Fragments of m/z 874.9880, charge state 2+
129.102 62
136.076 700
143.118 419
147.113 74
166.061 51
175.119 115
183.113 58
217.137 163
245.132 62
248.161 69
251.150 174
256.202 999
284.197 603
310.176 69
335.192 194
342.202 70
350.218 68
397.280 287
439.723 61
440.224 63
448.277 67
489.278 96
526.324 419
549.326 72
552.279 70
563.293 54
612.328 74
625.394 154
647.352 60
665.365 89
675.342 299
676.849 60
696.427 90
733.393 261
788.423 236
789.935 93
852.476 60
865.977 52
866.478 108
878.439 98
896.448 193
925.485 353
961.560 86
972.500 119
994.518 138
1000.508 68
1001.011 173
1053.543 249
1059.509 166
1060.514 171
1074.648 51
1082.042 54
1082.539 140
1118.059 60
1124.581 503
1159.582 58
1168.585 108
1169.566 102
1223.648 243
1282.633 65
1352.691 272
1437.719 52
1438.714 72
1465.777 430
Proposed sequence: (cam)-LILEVAQHLGENTVR
Conf.: 80%
Observed mass: 1747.961 Da
Ion assignments: {"a1": 143.118, "y1": 175.119, "int HL": 251.150, "a2": 256.202, "b2": 284.197, "int LEV": 342.202, "b3": 397.280, "y4": 489.278, "b4": 526.324, "y11++": 612.328, "b5": 625.394, "y6": 675.342, "y12++": 676.849, "b6": 696.427, "y13++": 733.393, "y7": 788.423, "y14++": 789.935, "prec-H2O++": 865.977, "prec-NH3++": 866.478, "y8": 925.485, "y9": 1053.543, "y10": 1124.581, "y11": 1223.648, "y12": 1352.691, "y13": 1465.777}

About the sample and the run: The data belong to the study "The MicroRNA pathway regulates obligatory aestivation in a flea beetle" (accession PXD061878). This sample is of Psylliodes chrysocephalus origin. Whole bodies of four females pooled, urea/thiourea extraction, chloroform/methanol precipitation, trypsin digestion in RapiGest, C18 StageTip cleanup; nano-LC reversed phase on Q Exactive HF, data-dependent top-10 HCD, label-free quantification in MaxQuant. Sample conditions: material: whole body, adult females (pool of 4). Protein cleavage by trypsin. Precursor fragmentation: HCD.